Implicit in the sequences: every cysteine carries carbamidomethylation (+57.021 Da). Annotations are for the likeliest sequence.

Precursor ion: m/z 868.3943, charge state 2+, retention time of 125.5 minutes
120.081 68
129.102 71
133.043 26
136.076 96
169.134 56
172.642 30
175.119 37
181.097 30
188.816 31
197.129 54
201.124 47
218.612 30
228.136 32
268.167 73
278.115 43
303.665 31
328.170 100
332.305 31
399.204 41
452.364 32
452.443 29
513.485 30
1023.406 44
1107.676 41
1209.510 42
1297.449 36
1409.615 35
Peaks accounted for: 133.04: imm(C(cam)); 175.12: y1; 328.17: b3; 399.20: b4; 1023.41: y8; 1209.51: y10
Top hit: MPVAQSVDELMEACR - 90%
Calculated monoisotopic mass: 1734.7739 Da
Share of listed intensity explained: 24%
Protein: Branched-chain-amino-acid aminotransferase (ilvE, B4F1U2)
Position in protein: 69-83
Taxon: Proteus mirabilis
Residues the ladder does not order: M1-V3, S6-V7, D8-C14

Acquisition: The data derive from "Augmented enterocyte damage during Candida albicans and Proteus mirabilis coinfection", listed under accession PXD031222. Species listed for the study: Candida albicans and Proteus mirabilis HI4320. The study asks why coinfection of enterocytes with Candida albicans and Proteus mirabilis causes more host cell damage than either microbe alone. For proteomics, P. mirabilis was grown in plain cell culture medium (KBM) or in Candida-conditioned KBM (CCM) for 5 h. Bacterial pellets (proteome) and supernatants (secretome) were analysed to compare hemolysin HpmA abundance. Recorded for this sample: strain: HI4320; medium: KBM cell culture medium; treatment: none (unconditioned medium); time: 5 h. The digest was prepared with trypsin. Mass spectrometer used: Q Exactive HF.